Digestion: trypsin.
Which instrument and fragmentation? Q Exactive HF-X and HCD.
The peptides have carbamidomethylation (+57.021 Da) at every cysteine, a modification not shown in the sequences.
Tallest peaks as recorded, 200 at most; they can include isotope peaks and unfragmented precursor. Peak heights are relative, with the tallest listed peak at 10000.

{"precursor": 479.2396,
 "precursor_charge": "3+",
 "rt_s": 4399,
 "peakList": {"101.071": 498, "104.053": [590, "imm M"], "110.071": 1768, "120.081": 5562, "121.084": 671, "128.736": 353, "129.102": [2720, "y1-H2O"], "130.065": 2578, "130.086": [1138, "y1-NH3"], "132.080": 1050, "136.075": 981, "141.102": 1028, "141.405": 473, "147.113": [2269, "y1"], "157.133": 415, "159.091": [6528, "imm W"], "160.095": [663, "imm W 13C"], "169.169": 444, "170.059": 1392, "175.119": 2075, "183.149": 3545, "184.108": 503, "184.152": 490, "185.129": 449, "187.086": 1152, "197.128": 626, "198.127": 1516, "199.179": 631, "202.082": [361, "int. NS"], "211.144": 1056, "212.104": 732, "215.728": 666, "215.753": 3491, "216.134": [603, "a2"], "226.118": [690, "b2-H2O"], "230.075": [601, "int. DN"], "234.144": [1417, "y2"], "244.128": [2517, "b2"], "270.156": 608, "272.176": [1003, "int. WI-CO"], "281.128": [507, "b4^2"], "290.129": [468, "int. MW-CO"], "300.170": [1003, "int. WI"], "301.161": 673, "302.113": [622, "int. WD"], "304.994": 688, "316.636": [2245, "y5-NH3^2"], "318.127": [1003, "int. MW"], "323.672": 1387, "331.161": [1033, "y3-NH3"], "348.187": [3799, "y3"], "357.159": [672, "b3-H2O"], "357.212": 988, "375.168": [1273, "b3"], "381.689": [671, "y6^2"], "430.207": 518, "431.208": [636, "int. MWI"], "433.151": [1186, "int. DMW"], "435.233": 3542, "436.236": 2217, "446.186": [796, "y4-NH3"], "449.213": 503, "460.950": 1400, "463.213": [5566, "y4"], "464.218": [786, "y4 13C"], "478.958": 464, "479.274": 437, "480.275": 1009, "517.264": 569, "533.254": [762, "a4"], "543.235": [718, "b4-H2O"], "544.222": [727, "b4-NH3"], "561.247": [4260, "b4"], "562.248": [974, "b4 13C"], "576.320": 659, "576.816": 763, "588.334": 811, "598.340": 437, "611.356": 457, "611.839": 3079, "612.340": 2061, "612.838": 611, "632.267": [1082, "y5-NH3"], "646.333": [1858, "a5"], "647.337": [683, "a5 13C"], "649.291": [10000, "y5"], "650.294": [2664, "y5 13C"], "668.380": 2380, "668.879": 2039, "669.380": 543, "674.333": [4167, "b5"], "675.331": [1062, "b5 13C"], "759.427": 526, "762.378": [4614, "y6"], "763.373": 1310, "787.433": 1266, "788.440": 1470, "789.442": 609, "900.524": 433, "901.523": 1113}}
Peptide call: KDMWILWDNSK [almost certain, 99%]
PTMs: none; Chemical formula: C66H98N16O18S; Mass error: +0.3 ppm; Share of listed intensity explained: 52%; Cleavages seen: 9 of 10; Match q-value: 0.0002; Measured neutral mass: 1434.697 Da; Stretches of unproven order: K1-D2